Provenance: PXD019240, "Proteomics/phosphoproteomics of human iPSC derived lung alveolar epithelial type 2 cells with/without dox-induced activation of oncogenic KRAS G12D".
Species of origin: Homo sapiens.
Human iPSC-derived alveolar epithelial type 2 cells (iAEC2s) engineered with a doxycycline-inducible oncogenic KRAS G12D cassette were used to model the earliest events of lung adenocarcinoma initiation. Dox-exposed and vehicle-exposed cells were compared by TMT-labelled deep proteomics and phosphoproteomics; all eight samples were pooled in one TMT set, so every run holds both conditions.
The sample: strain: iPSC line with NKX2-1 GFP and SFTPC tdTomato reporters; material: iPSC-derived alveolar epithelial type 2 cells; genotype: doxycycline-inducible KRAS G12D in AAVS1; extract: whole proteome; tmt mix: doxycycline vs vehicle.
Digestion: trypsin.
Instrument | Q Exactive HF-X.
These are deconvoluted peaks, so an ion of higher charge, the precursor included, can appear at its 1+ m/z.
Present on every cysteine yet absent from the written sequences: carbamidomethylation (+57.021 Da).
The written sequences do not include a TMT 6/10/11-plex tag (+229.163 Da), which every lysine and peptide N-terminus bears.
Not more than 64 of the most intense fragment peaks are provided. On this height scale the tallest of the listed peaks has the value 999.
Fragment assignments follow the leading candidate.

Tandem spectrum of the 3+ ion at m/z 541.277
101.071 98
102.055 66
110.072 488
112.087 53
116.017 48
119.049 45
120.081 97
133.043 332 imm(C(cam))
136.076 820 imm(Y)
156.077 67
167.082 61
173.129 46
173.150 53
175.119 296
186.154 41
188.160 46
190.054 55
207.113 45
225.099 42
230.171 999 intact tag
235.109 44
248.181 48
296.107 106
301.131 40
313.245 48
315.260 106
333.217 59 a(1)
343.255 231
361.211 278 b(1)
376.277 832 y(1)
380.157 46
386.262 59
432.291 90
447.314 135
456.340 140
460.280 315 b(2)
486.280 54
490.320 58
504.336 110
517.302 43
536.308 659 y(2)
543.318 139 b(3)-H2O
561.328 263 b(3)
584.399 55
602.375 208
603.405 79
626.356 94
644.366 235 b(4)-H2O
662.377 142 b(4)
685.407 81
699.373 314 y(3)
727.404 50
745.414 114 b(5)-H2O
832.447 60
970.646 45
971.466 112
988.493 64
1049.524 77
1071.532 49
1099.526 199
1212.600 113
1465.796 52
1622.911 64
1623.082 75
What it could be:
* MVTTTCYCK [99%]
Molecular formula: C63[13C]8H118N14[15N]2O20S3; Explained intensity: 55%; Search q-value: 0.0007; Organism: Homo sapiens; Stretches of unproven order: T5-C6